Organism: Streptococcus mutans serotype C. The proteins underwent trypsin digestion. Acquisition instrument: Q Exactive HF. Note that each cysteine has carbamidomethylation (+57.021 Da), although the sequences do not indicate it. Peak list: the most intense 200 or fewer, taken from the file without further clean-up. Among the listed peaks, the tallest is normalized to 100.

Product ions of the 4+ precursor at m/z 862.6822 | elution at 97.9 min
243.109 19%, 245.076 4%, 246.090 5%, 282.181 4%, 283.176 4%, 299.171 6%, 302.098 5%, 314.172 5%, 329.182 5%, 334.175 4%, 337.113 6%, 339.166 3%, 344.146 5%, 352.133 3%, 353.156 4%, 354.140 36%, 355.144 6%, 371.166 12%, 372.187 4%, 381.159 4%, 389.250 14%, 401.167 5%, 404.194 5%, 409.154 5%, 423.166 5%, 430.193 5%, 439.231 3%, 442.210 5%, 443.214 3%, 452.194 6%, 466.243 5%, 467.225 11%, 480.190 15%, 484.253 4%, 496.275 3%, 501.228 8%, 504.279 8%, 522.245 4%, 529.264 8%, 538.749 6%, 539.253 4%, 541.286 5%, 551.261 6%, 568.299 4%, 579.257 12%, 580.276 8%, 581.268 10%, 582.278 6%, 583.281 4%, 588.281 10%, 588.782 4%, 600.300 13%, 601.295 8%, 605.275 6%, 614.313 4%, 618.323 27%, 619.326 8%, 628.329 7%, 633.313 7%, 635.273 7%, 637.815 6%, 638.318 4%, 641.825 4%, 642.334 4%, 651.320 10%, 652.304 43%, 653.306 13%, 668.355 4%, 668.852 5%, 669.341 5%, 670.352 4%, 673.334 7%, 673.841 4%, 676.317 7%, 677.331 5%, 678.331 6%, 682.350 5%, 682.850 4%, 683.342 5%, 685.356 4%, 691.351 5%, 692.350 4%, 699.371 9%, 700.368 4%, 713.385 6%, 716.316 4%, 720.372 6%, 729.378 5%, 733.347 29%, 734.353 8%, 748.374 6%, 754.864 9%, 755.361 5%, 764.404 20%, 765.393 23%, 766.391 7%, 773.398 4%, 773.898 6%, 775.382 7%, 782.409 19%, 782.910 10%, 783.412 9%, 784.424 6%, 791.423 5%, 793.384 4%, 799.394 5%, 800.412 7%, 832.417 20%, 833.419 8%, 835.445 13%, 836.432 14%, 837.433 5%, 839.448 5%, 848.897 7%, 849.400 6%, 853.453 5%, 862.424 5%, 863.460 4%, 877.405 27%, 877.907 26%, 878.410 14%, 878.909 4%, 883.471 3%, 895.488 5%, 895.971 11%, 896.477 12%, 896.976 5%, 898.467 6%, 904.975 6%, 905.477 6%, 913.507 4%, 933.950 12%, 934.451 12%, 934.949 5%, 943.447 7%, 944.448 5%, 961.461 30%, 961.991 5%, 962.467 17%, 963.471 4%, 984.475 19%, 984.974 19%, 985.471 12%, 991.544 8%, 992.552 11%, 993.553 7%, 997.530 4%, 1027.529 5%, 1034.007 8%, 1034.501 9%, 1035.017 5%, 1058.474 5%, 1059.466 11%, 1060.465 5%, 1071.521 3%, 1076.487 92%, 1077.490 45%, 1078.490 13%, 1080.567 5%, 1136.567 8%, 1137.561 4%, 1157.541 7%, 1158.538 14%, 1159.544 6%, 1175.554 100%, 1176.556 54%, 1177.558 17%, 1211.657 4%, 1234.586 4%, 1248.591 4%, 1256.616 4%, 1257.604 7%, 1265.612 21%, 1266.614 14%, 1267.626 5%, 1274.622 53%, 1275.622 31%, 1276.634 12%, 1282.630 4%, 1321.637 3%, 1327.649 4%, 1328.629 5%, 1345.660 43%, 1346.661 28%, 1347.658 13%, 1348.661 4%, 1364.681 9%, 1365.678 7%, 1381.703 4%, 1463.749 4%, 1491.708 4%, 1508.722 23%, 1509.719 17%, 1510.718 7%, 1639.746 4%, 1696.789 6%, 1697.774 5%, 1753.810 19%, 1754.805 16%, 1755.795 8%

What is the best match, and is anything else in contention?
QNQLNAIAKGDEVVTIGGMYAVVDEVDNDNKK [0.99]

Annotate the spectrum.
mz,ion
389.250,y3
504.279,y4
618.323,y5
733.347,y6
832.417,y7
961.461,y8
1076.487,y9
538.749,y9++
1175.554,y10
588.281,y10++
1274.622,y11
637.815,y11++
1345.660,y12
673.334,y12++
1508.722,y13
754.864,y13++
1696.789,y15
848.897,y15++
1753.810,y16
877.405,y16++
933.950,y17++
984.475,y18++
1034.007,y19++
243.109,b2
371.166,b3
484.253,b4
782.409,b7
853.453,b8
1282.630,b12
641.825,b12++
1381.703,b13
691.351,b13++
791.423,b15++
904.975,b18++
601.295,y5-NH3
716.316,y6-NH3
943.447,y8-H2O
1058.474,y9-H2O
1059.466,y9-NH3
1157.541,y10-H2O
1158.538,y10-NH3
1256.616,y11-H2O
1257.604,y11-NH3
1327.649,y12-H2O
1328.629,y12-NH3
1491.708,y13-NH3
353.156,b3-H2O
354.140,b3-NH3
466.243,b4-H2O
467.225,b4-NH3
581.268,b5-NH3
651.320,b6-H2O
652.304,b6-NH3
764.404,b7-H2O
765.393,b7-NH3
835.445,b8-H2O
836.432,b8-NH3
1136.567,b11-NH3
568.299,b11-H2O++
1265.612,b12-NH3
633.313,b12-NH3++
1364.681,b13-NH3
682.350,b13-H2O++
1463.749,b14-NH3
839.448,b16-NH3++
895.971,b18-H2O++
961.991,b19-NH3++
245.076,internal DE
246.090,internal GGM
299.171,internal LNA
302.098,internal GDE
314.172,internal VVD
329.182,internal TIGG
334.175,internal YAV
344.146,internal DEV
352.133,internal GMY
372.187,internal AKGD
401.167,internal GDEV
409.154,internal GGMY
423.166,internal GMYA
430.193,internal KGDE
443.214,internal DEVV
355.144,b3-NH3 isotope
539.253,y9++ isotope
588.782,y10++ isotope
619.326,y5 isotope
638.318,y11++ isotope
653.306,b6-NH3 isotope
673.841,y12++ isotope
682.850,b13-H2O++ isotope
734.353,y6 isotope
755.361,y13++ isotope
766.391,b7-NH3 isotope
783.412,b7 isotope
833.419,y7 isotope
837.433,b8-NH3 isotope
849.400,y15++ isotope
877.907,y16++ isotope
878.410,y16++ 2nd isotope
878.909,y16++ 3rd isotope
896.477,b18-H2O++ isotope
896.976,b18-H2O++ 2nd isotope
905.477,b18++ isotope
934.451,y17++ isotope
934.949,y17++ 2nd isotope
944.448,y8-H2O isotope
962.467,y8 isotope
963.471,y8 2nd isotope
984.974,y18++ isotope
985.471,y18++ 2nd isotope
1034.501,y19++ isotope
1060.465,y9-NH3 isotope
1077.490,y9 isotope
1078.490,y9 2nd isotope
1137.561,b11-NH3 isotope
1159.544,y10-NH3 isotope
1176.556,y10 isotope
1177.558,y10 2nd isotope
1266.614,b12-NH3 isotope
1267.626,b12-NH3 2nd isotope
1275.622,y11 isotope
1276.634,y11 2nd isotope
1346.661,y12 isotope
1347.658,y12 2nd isotope
1348.661,y12 3rd isotope
1365.678,b13-NH3 isotope
1509.719,y13 isotope
1510.718,y13 2nd isotope
1754.805,y16 isotope
1755.795,y16 2nd isotope

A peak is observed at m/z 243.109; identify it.
m/z 243.109 is identified as b2, representing the first 2 residues (QN), charge 1+.

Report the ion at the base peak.
Ion y10 is the peak at m/z 1175.554: the last 10 residues (VDEVDNDNKK), charge 1+.

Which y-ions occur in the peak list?
y3, y4, y5, y6, y7, y8, y9, y10, y11, y12, y13, y15, y16, y17, y18 and y19.